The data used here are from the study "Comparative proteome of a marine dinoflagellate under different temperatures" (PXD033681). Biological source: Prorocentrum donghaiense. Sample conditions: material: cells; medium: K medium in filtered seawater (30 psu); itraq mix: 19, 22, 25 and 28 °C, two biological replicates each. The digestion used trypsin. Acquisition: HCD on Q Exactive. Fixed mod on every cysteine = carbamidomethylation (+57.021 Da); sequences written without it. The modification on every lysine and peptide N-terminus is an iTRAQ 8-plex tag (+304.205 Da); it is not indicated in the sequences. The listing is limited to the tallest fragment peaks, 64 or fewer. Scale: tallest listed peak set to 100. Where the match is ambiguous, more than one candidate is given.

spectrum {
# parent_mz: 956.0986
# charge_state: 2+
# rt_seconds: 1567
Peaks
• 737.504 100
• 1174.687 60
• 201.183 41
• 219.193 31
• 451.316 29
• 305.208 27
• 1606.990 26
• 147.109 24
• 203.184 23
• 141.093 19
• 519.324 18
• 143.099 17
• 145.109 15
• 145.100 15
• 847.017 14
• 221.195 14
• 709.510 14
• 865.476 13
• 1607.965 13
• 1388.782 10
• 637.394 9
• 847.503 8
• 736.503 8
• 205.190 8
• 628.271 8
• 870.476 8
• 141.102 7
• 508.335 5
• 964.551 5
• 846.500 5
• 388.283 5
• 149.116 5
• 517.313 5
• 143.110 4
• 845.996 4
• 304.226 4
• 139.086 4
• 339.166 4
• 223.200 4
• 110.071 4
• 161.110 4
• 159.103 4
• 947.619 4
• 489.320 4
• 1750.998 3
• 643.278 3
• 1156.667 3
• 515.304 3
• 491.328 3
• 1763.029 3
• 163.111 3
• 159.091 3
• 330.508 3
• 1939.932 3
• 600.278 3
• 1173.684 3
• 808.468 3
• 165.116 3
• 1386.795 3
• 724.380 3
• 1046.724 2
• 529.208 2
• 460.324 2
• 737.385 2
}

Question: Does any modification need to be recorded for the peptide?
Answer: Negative.

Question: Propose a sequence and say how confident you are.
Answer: KPIVGGNWK
Conf.: very high

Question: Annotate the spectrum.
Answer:
y1 451.316
y2 637.394
y4 808.468
y5 865.476
y6 964.551
y8 1174.687
b1 737.504
b4 1046.724
a1 709.510
imm(W) 159.091

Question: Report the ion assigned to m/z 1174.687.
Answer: m/z 1174.687: y8, the last 8 residues (PIVGGNWK), charge 1+.

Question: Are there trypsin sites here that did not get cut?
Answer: Count: 0.

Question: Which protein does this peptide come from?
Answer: Triosephosphate isomerase (PCOR1329_LOCUS47733, A0ABN9UF40, Prorocentrum cordatum), residues 4 to 12; the same sequence is also encoded elsewhere (other genes: 1).